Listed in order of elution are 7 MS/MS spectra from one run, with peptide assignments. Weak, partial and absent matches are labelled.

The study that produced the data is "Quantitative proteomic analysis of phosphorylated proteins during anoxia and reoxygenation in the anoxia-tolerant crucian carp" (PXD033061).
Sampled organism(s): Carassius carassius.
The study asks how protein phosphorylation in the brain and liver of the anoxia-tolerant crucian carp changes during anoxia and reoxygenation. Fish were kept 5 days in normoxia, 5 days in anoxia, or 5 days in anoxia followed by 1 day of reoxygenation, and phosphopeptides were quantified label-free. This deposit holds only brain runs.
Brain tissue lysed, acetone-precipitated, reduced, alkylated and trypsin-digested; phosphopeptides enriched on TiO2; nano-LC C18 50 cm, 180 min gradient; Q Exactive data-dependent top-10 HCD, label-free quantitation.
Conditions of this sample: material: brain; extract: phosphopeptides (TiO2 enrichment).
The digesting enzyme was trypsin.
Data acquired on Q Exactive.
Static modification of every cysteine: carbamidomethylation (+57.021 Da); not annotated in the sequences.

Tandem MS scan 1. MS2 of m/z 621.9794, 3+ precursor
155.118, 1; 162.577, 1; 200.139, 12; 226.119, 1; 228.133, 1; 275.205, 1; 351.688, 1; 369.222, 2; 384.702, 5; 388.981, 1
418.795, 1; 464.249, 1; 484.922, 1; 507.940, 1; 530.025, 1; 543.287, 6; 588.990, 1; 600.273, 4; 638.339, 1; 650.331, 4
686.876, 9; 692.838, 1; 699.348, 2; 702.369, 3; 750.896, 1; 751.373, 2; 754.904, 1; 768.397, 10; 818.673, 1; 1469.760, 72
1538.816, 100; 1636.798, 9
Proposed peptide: NIPS(ph)PHRLTPQSSPPR [probable, 90%]
Precursor mass error: +0.6 ppm
Explained intensity: 60%
Annotated peaks:
200.139	a2
226.119	int(PQ)
228.133	b2
369.222	y3
384.702	y7²⁺
543.287	y5
686.876	y12²⁺
751.373	y7-NH3
768.397	y7
1538.816	y14-H3PO4
1636.798	y14

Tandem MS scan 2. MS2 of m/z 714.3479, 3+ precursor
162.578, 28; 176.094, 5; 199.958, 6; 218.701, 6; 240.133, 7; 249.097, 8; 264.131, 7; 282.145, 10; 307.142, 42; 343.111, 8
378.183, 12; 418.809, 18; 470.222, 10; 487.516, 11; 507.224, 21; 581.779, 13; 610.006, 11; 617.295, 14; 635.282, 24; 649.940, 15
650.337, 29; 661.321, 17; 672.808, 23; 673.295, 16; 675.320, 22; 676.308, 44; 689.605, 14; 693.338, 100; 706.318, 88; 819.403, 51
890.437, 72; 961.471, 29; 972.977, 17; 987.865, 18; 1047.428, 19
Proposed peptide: QHTSPAAPTTSTAALAQEACK [probable, 90%]
Precursor mass error: -0.0 ppm
Explained intensity: 65%
Annotated peaks:
240.133	int(PAA)
249.097	b2-NH3
307.142	y2
378.183	y3
507.224	y4
581.779	b12-H2O²⁺
617.295	b13-H2O²⁺
635.282	y5
675.320	b7-H2O
676.308	b7-NH3
693.338	b7
706.318	y6
819.403	y7
890.437	y8
961.471	y9

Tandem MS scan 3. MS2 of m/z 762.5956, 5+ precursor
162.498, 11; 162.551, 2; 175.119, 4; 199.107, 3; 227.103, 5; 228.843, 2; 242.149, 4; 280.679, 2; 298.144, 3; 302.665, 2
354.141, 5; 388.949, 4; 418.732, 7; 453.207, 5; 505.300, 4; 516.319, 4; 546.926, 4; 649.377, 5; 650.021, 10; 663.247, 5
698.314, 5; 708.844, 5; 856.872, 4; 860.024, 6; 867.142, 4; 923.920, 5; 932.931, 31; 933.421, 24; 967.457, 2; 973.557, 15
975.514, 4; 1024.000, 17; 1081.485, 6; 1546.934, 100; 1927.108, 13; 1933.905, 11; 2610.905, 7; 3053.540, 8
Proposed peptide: DTHVNLKDDGPRDNASEPEATPIALHIHNLLIHR [possible, 60%]; another sequence or form [possible, 40%]
Annotated peaks:
175.119	y1
199.107	int(TP)
227.103	int(EP)
354.141	b3
453.207	b4
516.319	y13³⁺
860.024	y15²⁺
923.920	b17-H2O²⁺
932.931	b17²⁺
1081.485	b20²⁺
1546.934	y13
1927.108	y17-H2O

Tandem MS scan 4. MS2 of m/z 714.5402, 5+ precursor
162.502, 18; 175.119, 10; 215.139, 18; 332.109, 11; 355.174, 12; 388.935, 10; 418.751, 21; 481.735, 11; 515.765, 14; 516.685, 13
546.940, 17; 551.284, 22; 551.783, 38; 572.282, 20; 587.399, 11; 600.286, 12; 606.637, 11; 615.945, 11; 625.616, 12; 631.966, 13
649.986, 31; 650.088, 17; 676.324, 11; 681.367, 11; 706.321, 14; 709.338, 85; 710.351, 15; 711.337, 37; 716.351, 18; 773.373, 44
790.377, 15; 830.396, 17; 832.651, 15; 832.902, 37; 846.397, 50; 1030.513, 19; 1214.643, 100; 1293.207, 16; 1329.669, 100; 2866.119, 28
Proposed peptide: ELEAHLDKLDNEKNEMNDTDIAALHHFYSR [probable, 90%]
Precursor mass error: -1.2 ppm
Explained intensity: 54%
Protein: [histone H3]-lysine(4) N-trimethyltransferase (smyd2a, A0A6P6R8S3)
Annotated peaks:
175.119	y1
215.139	a2
332.109	int(DTD)
355.174	y5²⁺
515.765	y8²⁺
551.284	y9²⁺
572.282	y4
709.338	y5
773.373	y13²⁺
790.377	b7-H2O
830.396	y14²⁺
846.397	y6
1030.513	y8
1214.643	y10
1329.669	y11

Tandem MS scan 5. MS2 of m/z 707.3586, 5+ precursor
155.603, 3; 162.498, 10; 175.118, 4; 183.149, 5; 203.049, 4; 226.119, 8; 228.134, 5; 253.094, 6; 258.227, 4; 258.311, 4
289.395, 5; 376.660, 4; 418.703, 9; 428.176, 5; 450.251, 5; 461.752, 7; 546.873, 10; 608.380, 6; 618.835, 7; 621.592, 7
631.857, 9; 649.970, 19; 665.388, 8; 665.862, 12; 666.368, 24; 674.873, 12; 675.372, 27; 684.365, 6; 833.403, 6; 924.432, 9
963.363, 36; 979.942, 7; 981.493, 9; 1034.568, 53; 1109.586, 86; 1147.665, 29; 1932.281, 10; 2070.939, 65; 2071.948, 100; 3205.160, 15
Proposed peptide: KPGYHAPVAILNSIPQSDEQYDPFAEHRPQK [possible, 60%]; another sequence or form [possible, 40%]
Annotated peaks:
226.119	int(PQ)
228.134	int(LN)
428.176	int(PQSD)
450.251	b13³⁺
608.380	int(PVAILN)
665.388	y5
665.862	b13-H2O²⁺
674.873	b13²⁺
1109.586	y9
1147.665	b11
2071.948	y17

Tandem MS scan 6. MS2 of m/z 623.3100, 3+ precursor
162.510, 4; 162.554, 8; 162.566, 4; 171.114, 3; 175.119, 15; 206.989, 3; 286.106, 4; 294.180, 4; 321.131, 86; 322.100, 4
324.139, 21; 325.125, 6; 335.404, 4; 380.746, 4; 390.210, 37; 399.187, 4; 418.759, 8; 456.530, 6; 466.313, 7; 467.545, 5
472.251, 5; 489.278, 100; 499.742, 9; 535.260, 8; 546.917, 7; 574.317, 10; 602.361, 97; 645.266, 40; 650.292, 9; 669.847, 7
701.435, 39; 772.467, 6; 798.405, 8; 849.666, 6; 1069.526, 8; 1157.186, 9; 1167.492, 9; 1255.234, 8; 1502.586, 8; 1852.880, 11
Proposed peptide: S(ph)ESIEKAAEAAVLVSQR [possible, 60%]; SES(ph)IEKAAEAAVLVSQR [possible, 40%]
Localization is not certain.
Protein: Drebrin (LOC113049189, A0A6P6K4E5)
Annotated peaks under the best match:
171.114	int(AV)
175.119	y1
286.106	b3-H3PO4
390.210	y3
399.187	b4-H3PO4
472.251	y4-NH3
489.278	y4
499.742	b10-H3PO4²⁺
535.260	b11-H3PO4²⁺
602.361	y5
701.435	y6
772.467	y7
798.405	b8-H3PO4
1069.526	b11-H3PO4
1167.492	b11

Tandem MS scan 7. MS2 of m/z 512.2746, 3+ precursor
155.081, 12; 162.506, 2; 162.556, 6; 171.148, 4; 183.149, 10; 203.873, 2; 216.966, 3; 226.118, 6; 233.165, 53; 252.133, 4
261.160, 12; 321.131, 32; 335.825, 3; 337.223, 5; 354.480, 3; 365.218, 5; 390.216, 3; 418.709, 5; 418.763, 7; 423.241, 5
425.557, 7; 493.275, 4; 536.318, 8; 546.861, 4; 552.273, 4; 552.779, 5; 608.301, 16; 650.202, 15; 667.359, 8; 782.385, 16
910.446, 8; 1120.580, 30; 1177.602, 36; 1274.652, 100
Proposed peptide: FLPGPLQDMFNKK [confident, 99%]
Precursor mass error: +0.4 ppm
Explained intensity: 73%
Protein: Complexin-1 (LOC113057655, A0A6P6LC82)
Annotated peaks:
155.081	int(PG)
233.165	a2
252.133	int(PGP)
261.160	b2
365.218	int(LPGP)
390.216	int(FNK)
425.557	y11³⁺
493.275	int(PGPLQ)
536.318	y4
608.301	int(PGPLQD)
667.359	y5
782.385	y6
910.446	y7
1120.580	y9
1177.602	y10
1274.652	y11